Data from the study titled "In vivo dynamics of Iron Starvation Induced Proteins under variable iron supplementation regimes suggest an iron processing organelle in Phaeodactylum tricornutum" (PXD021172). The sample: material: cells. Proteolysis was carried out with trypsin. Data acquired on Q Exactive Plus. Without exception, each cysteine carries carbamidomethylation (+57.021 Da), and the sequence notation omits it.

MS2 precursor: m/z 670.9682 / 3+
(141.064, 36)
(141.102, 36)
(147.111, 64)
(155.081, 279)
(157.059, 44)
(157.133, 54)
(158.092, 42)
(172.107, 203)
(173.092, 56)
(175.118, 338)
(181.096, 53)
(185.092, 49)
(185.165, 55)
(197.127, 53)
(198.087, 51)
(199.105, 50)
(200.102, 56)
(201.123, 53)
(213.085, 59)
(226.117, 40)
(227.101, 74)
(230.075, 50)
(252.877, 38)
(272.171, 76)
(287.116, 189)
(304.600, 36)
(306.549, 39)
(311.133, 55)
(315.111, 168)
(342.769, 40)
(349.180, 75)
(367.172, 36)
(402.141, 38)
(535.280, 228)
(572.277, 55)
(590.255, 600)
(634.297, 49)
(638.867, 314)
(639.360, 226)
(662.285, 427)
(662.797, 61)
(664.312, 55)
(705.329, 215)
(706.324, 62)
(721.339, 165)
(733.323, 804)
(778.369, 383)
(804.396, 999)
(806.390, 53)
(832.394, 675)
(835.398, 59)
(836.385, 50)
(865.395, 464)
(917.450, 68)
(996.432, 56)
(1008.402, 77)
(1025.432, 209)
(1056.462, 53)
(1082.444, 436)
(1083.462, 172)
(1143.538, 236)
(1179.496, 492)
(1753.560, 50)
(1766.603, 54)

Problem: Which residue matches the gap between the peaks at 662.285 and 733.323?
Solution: They sit 71.038 apart, and that matches alanine (A) (residue mass 71.037).

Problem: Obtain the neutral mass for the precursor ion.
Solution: The calculation (m/z − 1.00728) × 3 returns 2009.883 Da.

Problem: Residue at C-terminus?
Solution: R = arginine.

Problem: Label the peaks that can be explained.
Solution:
y1+ 175.118
y3+ 349.180
y5+ 535.280
y6+ 664.312
y7+ 721.339
y8+ 778.369
y9+ 865.395
y10+ 1025.432
y11+ 1082.444
y12+ 1179.496
y12++ 590.255
b6+ 662.285
b7+ 733.323
b7++ 367.172
b8+ 832.394
y1-NH3+ 158.092
y10-NH3+ 1008.402
a7+ 705.329
a8+ 804.396
PG internal 155.081
VP internal 197.127
DGG internal 230.075
PGC internal 315.111
PGCS internal 402.141

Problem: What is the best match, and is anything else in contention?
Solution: FRDGGEAVPGCSGGESVSSR [99%]

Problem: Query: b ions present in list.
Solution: b6, b7 and b8.

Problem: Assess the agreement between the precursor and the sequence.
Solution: The calculated m/z is 670.9693, so the error is -1.7 ppm.

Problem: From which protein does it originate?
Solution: Frustulin 3 (Fru3, B7FWP1), residues 86 to 105.

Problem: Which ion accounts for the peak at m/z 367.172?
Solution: m/z 367.172, ion b7++, the first 7 residues (FRDGGEA), charge 2+.